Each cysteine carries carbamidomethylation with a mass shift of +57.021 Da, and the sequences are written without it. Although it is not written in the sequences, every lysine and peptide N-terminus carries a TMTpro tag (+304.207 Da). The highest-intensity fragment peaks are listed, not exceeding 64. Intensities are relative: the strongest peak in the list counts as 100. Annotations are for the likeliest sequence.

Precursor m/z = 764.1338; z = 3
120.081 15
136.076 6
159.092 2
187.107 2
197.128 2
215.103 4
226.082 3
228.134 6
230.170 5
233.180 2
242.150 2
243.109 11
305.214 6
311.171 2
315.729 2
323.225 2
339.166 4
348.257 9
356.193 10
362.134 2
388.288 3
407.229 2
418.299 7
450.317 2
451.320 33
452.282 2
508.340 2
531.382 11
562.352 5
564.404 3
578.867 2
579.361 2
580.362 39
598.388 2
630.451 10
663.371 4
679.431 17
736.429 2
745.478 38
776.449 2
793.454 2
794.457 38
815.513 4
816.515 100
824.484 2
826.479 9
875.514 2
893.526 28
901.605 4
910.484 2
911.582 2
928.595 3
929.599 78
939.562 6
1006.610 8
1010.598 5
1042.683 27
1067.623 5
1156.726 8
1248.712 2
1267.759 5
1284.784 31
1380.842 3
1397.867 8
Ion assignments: 451.320 (y1+ +K) | 580.362 (y2+ +E) | 679.431 (y3+ +V) | 794.457 (y4+ +D) | 893.526 (y5+ +V) | 1006.610 (y6+ +L) | 1248.712 (y8+ +NQ) | 418.299 (b1+ +L) | 531.382 (b2+ +L) | 630.451 (b3+ +V) | 745.478 (b4+ +D) | 816.515 (b5+ +A) | 929.599 (b6+ +I) | 1042.683 (b7+ +L) | 1156.726 (b8+ +N) | 1284.784 (b9+ +Q) | 1397.867 (b10+ +L) | 562.352 (y2-H2O+) | 776.449 (y4-H2O+) | 875.514 (y5-H2O+) | 911.582 (b6-H2O+) | 1267.759 (b9-NH3+) | 1380.842 (b10-NH3+) | 901.605 (a6+) | 187.107 (internal VD-CO) | 215.103 (internal VD) | 228.134 (internal LN) | 242.150 (internal QL) | 243.109 (internal NQ) | 356.193 (internal LNQ) | 305.214 (cleaved tag)
Plausible peptides: {"LLVDAILNQLVDVEK": 0.99}
Modifications: only the fixed ones
Elemental formula: C92[13C]14H182N20[15N]4O30
Error: -0.4 ppm
Intensity explained: 82%
Bonds covered: 14 of 14
Protein: Ufm1-specific protease 2 (Ufsp2, Q5XIB4)
Position in protein: 160-174
Neutral mass: 2289.380 Da
Residues whose order the peaks leave open: none

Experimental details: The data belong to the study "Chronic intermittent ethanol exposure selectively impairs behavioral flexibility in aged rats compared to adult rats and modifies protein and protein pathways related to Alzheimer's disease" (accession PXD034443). The sample is from Rattus norvegicus. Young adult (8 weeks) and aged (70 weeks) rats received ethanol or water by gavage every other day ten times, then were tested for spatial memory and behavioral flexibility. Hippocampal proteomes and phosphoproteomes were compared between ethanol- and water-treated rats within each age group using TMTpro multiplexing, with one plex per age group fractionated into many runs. The sample: material: hippocampus; time: young adult (8 weeks old at start); tmt mix: ethanol gavage and water gavage rats; fraction: 19. Enzyme: trypsin. Recorded on Q Exactive HF.